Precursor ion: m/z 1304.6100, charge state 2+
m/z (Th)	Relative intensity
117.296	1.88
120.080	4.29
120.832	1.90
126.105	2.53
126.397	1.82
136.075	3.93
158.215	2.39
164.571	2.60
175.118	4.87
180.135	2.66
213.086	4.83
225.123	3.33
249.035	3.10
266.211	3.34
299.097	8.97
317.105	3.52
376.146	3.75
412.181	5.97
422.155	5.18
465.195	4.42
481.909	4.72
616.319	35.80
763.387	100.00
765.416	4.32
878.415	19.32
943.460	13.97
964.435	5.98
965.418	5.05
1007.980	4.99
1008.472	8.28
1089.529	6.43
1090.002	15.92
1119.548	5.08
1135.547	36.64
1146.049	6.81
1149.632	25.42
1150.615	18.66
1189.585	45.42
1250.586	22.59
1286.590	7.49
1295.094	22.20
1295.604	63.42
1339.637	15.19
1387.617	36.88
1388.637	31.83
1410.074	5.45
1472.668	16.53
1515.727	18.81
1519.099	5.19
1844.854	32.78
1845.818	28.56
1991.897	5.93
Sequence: NDSIYEELQKHDKEDFPASWR with an M+1 precursor 0.90
Elemental formula: C115H167N31O39
Calculated mass: 2606.2037 Da
Intensity explained: 73%
Bonds covered: 14 of 20
From protein: Bis(5'-adenosyl)-triphosphatase (FHIT, P49789)
Protein's organism: Homo sapiens
What each peak is:
* 175.118 = y1
* 616.319 = y5
* 763.387 = y6
* 878.415 = y7
* 1135.547 = y9
* 1250.586 = y10
* 1387.617 = y11
* 1515.727 = y12
* 943.460 = y15(2+)
* 1007.980 = y16(2+)
* 1089.529 = y17(2+)
* 1146.049 = y18(2+)
* 1189.585 = y19(2+)
* 317.105 = b3
* 964.435 = b8
* 1472.668 = b12
* 1844.854 = b15
* 1991.897 = b16
* 299.097 = b3-18
* 412.181 = b4-18
* 1339.637 = b11-18
* 1295.094 = precursor-18(2+)
* 1295.604 = precursor-17(2+)
* 422.155 = int. YEE
* 120.080 = Imm-F
* 136.075 = Imm-Y

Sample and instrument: Sample: Homo sapiens. Protease: trypsin. Peptides were fragmented with HCD.